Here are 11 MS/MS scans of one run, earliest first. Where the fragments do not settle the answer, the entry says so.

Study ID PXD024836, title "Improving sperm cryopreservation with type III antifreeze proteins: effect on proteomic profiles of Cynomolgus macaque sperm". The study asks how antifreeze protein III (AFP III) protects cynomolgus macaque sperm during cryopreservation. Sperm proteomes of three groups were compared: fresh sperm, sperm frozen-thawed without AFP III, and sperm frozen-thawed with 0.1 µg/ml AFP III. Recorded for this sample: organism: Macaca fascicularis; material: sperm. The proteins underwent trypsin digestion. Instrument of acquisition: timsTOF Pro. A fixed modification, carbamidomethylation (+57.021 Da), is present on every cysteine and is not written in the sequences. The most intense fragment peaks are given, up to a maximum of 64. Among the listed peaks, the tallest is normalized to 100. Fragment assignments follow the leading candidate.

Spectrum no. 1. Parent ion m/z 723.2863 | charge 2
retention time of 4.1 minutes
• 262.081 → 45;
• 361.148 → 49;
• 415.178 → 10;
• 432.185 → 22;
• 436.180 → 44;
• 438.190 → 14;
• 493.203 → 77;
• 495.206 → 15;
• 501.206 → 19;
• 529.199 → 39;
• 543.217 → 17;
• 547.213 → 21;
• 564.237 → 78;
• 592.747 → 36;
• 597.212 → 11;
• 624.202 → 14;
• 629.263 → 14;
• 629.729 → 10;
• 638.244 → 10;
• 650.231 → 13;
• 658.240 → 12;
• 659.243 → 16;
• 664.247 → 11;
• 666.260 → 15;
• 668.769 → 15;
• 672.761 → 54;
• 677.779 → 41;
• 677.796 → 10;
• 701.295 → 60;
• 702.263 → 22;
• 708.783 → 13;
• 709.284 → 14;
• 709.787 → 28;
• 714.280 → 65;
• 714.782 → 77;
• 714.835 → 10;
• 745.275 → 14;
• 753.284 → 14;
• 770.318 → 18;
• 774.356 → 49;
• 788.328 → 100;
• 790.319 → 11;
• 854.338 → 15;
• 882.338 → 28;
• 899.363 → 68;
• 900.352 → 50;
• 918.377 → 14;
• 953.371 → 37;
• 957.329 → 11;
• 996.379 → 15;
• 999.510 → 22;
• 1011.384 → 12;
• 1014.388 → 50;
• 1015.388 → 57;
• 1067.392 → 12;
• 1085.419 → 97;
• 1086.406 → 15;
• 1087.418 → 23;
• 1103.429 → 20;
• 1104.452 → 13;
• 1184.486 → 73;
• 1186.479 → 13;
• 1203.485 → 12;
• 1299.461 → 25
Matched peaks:
788.328,y7
1085.419,y10
564.237,y5
714.782,precursor-NH3²⁺
493.203,y4
1184.486,y11
899.363,y8
714.280,precursor-H2O²⁺
701.295,y6
1015.388,y9 isotope
672.761,y12²⁺
1014.388,y9
361.148,b3
262.081,b2
436.180,y3
529.199,b5-H2O
953.371,b9
592.747,y11²⁺
882.338,b8
1299.461,b12
432.185,b4
547.213,b5
770.318,y7-H2O
543.217,y10²⁺
854.338,a8
996.379,y9-H2O
745.275,b7
650.231,b12²⁺
1067.392,y10-H2O
658.240,b6
664.247,y12-NH3²⁺
Possible identities:
#1 TCVADE[-18.0106]SHAGCEK: 80%
#2 TCVADES[-18.0106]HAGCEK: 10%
The fragments leave the site open.

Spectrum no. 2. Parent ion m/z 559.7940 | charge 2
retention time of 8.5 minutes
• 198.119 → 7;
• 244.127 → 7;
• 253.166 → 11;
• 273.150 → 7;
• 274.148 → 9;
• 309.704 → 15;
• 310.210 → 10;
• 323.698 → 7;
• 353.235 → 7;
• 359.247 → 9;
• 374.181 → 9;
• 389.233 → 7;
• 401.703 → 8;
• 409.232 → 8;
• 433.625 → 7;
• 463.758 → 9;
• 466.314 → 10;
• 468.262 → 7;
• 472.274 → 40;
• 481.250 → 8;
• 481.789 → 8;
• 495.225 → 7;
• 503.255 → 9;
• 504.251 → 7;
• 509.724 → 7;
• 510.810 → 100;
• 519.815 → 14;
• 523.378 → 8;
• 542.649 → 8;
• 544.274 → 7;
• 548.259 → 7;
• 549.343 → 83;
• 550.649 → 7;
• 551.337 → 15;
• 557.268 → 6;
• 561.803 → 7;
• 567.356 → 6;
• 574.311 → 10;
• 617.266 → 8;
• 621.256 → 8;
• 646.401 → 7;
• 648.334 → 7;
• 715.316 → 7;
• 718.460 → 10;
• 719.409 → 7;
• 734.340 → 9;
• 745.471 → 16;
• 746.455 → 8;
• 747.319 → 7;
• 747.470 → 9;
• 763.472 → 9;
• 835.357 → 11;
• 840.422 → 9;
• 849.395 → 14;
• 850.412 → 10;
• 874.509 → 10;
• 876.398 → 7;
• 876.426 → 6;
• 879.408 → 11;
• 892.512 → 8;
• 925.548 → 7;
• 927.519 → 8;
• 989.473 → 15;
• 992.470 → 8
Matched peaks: none made
Possible identities: unassigned

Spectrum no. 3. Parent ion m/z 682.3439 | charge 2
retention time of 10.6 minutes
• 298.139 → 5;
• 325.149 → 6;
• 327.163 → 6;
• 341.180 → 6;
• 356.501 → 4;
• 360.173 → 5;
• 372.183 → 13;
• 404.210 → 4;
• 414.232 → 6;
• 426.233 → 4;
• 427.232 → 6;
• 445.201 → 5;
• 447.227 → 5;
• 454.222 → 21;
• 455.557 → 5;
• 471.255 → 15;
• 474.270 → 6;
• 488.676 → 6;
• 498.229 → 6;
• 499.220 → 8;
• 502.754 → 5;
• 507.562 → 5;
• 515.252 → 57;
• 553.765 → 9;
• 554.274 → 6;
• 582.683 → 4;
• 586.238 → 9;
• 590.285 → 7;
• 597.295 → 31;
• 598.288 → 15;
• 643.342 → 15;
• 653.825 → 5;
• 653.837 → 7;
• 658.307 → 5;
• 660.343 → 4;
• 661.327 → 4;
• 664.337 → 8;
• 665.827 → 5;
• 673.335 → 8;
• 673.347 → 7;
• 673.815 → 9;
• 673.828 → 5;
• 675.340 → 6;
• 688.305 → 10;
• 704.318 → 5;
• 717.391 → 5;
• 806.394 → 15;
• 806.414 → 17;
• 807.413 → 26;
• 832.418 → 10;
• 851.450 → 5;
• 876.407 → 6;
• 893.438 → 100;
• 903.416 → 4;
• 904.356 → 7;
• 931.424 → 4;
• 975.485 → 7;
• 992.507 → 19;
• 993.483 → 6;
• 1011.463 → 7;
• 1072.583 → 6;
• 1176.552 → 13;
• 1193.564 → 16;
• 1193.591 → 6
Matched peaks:
893.438,y7
515.252,y4
597.295,y10²⁺
454.222,b5-NH3
992.507,y8
806.414,y6
471.255,b5
643.342,y5
372.183,b4
1176.552,y10-NH3
832.418,b8-NH3
673.347,precursor-H2O²⁺
975.485,y8-NH3
653.837,y11²⁺
498.229,y4-NH3
876.407,y7-NH3
414.232,internal ISNV
1193.591,y10
673.828,precursor-NH3²⁺
447.227,y7²⁺
704.318,b7-NH3
Possible identities:
#1 GISNVSYKPNER: 99%
Modifications: none
Elemental formula: C58H94N18O20
Residues whose order the peaks leave open: S3-N4, P9-R12

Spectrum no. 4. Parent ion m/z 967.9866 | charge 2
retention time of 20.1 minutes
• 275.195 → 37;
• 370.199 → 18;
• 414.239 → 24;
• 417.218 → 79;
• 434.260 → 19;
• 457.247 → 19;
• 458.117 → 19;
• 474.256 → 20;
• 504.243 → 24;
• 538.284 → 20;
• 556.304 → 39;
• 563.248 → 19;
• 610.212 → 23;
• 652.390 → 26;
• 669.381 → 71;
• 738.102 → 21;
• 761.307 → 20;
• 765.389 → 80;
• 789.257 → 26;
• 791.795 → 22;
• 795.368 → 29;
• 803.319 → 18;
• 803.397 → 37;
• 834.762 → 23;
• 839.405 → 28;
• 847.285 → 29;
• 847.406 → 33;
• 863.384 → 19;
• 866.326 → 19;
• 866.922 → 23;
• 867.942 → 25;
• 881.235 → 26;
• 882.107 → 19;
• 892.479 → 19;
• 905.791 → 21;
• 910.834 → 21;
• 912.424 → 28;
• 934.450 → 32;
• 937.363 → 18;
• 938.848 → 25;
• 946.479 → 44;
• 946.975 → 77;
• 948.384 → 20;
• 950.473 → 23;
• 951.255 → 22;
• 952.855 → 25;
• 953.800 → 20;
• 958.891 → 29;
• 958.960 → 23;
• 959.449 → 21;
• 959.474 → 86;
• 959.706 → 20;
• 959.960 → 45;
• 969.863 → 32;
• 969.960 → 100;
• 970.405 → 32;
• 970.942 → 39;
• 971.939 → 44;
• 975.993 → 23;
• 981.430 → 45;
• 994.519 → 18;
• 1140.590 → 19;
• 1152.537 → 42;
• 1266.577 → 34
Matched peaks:
959.474,precursor-NH3²⁺
417.218,y3
669.381,b6
981.430,y8
1152.537,y9
556.304,b5
1266.577,y10
847.406,y14²⁺
795.368,y6
958.960,precursor-H2O²⁺
538.284,b5-H2O
457.247,b4
1140.590,b10
563.248,y4-NH3
994.519,b9-NH3
370.199,b3
Possible identities:
#1 IQQSVLNK[+43.0058]GESQYNQR: 90%
Modifications: carbamylation on K8
Elemental formula: C80H131N27O29
Residues whose order the peaks leave open: I1-Q2, G9-E10, S11-Y13, N14-R16

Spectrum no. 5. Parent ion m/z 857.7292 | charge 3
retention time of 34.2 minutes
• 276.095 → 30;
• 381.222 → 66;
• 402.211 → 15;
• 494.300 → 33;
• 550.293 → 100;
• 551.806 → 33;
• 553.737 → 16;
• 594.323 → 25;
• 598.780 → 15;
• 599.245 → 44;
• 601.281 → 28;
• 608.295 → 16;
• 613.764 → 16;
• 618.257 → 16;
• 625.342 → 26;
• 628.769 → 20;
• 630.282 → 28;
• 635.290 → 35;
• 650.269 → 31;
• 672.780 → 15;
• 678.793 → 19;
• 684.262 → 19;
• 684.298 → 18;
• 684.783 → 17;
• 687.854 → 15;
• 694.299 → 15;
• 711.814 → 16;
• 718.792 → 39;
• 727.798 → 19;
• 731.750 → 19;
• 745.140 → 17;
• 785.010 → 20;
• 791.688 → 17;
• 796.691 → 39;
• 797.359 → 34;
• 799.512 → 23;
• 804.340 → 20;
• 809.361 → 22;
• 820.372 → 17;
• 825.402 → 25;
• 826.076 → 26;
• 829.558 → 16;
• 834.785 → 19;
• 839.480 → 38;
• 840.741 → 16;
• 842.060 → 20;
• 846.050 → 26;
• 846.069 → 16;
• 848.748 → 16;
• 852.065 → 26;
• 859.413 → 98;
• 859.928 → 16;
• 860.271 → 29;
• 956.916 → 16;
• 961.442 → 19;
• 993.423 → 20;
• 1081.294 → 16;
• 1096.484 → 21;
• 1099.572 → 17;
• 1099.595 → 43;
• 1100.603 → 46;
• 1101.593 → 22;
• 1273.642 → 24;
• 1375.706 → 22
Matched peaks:
550.293,y9²⁺
381.222,y3
1100.603,y9 isotope
599.245,b10²⁺
1099.595,y9
839.480,y7
494.300,y4
625.342,y5
852.065,precursor-NH3³⁺
1273.642,y11
727.798,b13-H2O²⁺
684.298,b12-H2O²⁺
684.783,b12-NH3²⁺
687.854,y12²⁺
Possible identities:
#1 LAQT[+79.9663]ASKECQTSSPYTIMLPHK: 50%
#2 LAQTAS[+79.9663]KECQTSSPYTIMLPHK: 30%
The fragments leave the site open.

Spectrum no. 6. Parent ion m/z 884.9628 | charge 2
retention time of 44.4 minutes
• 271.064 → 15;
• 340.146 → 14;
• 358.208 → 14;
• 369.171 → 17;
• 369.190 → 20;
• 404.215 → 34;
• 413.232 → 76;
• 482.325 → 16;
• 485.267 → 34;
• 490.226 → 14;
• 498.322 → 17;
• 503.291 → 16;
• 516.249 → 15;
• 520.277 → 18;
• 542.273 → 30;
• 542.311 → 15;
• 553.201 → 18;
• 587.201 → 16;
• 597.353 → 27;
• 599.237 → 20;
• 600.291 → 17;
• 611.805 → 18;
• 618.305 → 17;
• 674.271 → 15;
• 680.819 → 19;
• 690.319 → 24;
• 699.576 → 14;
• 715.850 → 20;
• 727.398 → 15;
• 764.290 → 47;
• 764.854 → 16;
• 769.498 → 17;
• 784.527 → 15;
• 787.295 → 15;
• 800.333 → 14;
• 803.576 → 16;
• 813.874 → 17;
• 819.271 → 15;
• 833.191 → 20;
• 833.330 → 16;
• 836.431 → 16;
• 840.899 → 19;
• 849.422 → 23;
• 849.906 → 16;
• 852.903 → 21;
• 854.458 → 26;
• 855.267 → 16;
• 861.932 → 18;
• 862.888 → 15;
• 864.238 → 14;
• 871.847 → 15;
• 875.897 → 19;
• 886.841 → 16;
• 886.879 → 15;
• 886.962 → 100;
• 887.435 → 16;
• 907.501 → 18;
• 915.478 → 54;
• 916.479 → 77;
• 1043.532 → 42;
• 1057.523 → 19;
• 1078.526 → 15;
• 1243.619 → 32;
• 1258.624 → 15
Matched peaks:
413.232,b4
915.478,y8
1043.532,y9
404.215,y3
485.267,y4-H2O
1243.619,y11
597.353,b6
854.458,b8
503.291,y4
836.431,b8-H2O
Possible identities:
#1 AIDLIAEQPVSEVQTR: 80%

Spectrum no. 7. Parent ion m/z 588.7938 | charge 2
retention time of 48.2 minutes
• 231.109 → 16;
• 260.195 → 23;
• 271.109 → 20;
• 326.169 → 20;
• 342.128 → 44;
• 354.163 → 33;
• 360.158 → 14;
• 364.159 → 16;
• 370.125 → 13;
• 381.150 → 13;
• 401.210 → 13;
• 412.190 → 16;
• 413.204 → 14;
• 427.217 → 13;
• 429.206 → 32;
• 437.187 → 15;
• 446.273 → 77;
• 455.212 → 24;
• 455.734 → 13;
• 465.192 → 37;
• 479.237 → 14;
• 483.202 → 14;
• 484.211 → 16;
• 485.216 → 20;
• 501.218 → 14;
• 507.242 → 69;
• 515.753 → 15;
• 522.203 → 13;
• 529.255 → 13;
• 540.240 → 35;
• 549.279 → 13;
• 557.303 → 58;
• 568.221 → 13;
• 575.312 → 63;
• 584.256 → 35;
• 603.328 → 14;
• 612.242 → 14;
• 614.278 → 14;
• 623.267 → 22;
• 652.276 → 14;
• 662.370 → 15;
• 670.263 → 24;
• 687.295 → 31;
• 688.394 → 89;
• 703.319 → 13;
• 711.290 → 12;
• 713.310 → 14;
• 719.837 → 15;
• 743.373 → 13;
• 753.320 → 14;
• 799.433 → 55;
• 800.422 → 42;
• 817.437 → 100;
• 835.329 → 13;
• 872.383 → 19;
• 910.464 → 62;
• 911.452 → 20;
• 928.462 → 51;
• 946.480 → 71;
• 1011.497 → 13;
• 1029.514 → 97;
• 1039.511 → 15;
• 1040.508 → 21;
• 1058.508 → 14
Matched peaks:
817.437,y6
1029.514,y8
688.394,y5
446.273,y3
946.480,y7
575.312,y4
557.303,y4-H2O
799.433,y6-H2O
928.462,y7-H2O
342.128,internal T[-18.0106]EE
800.422,y6-NH3
429.206,internal IEW
455.212,internal T[-18.0106]EEI
260.195,y2
231.109,b2
360.158,b3
713.310,b6-H2O
1011.497,y8-H2O
Possible identities:
#1 FT[-18.0106]EEIEWLK: 75%
#2 FTE[-18.0106]EIEWLK: 10%
The fragments leave the site open.

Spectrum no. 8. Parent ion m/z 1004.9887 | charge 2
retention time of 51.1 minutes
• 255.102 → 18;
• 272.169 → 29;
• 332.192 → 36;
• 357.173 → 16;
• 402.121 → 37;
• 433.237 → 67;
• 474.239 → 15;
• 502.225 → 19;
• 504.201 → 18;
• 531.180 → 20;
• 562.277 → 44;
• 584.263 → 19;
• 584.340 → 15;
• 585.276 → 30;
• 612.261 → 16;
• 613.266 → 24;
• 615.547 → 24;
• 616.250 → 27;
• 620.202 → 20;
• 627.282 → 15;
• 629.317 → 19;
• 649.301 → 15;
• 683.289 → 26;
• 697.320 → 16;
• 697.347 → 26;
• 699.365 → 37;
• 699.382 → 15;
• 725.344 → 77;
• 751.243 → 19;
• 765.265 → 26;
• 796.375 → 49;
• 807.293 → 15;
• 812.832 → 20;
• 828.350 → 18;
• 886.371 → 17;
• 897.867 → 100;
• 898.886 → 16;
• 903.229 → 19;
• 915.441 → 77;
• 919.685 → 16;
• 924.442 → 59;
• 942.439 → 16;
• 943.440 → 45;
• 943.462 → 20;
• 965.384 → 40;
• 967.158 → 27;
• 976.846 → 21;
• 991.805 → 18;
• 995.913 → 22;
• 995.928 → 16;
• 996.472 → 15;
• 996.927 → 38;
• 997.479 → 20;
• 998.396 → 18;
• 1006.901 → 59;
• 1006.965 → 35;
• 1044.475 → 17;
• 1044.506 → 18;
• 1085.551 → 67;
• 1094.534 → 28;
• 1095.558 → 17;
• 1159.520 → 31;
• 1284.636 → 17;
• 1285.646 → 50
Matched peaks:
725.344,b6
915.441,y8
1085.551,y10
924.442,b8
796.375,b7
699.365,y13²⁺
272.169,y2
1094.534,b10
697.347,a6
584.263,a5
1284.636,y12
357.173,internal DQL
612.261,b5
584.340,y5
699.382,y6
996.472,precursor-NH3²⁺
Possible identities:
#1 VADYYIAQGLSEDQLAPR: 75%

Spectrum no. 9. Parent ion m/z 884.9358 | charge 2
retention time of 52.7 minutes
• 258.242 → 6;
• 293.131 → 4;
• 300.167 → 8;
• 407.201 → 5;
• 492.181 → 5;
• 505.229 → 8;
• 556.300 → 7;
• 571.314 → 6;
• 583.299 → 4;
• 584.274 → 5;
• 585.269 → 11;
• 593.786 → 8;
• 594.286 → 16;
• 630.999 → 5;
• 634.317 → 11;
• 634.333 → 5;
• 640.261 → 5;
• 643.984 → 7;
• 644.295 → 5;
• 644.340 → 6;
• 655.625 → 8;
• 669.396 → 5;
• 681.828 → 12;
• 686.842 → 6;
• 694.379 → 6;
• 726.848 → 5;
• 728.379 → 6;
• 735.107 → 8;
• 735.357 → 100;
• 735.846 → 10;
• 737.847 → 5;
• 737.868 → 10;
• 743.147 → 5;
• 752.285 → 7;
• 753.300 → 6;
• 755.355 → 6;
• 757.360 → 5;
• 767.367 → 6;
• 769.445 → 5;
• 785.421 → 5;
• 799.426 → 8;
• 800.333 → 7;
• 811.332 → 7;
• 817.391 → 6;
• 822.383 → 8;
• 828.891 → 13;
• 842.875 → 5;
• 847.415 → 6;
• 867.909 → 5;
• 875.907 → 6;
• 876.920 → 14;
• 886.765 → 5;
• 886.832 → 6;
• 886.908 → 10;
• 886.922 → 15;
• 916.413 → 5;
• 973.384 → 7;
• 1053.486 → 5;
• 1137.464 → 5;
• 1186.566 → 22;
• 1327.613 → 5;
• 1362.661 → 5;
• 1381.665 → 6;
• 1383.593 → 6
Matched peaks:
735.357,y12²⁺
1186.566,y10
585.269,y10-NH3²⁺
505.229,y4
593.786,y10²⁺
300.167,b2
847.415,y7
583.299,b4
Possible identities:
#1 LWPWPQNIQTSDQR: 55%

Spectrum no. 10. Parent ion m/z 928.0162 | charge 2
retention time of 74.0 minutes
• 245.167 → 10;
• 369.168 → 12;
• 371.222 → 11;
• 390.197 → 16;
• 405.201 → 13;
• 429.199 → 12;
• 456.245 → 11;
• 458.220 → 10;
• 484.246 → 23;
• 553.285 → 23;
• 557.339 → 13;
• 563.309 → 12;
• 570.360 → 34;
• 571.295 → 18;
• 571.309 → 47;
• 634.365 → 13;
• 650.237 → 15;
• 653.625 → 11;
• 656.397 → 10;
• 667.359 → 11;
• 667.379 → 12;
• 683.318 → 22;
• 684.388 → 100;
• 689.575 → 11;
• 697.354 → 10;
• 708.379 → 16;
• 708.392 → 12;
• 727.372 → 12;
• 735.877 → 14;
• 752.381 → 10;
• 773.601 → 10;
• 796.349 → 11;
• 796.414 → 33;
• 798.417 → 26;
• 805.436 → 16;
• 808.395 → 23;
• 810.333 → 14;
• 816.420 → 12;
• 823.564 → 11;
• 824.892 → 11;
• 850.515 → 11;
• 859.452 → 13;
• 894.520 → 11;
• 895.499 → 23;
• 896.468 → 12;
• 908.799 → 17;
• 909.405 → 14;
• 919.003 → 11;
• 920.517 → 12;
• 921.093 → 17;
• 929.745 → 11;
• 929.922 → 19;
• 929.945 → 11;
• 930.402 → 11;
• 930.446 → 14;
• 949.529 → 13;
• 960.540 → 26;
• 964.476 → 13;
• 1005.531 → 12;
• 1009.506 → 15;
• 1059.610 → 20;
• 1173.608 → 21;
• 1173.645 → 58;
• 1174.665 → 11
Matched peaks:
570.360,y6
796.414,b8
960.540,y10
484.246,b5
895.499,b9
1059.610,y11
919.003,precursor-H2O²⁺
456.245,a5
Possible identities:
#1 PTEGVQALVGGYIGGLVPK: 25%

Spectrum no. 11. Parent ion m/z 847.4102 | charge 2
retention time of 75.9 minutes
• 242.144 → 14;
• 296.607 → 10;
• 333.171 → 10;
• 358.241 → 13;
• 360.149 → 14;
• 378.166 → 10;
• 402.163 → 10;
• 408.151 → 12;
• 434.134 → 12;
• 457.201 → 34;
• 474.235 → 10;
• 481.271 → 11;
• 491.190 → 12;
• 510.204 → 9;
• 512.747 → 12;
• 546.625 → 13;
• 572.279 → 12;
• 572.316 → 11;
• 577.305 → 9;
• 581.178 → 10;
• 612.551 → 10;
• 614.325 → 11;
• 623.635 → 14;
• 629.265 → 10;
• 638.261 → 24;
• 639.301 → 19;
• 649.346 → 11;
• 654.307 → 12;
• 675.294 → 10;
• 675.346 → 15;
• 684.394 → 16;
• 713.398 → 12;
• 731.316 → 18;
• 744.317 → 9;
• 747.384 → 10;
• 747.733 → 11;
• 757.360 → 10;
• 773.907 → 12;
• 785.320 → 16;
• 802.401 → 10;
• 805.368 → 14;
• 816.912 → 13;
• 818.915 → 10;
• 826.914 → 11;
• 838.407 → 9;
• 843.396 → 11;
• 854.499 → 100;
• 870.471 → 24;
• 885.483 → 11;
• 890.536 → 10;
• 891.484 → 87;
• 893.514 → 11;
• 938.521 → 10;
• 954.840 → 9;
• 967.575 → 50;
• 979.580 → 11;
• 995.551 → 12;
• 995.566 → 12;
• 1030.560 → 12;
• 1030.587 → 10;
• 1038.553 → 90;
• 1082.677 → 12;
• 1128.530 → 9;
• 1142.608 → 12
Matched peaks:
1038.553,y8
891.484,y7
638.261,b5-H2O
785.320,b6-H2O
491.190,b4-H2O
408.151,b3
378.166,internal ETF
838.407,precursor-H2O²⁺
Possible identities:
#1 FMETFFPDFIK[+43.0058]TK: 35%
#2 FMETFFPDFIKTK[+43.0058]: 5%
The fragments leave the site open.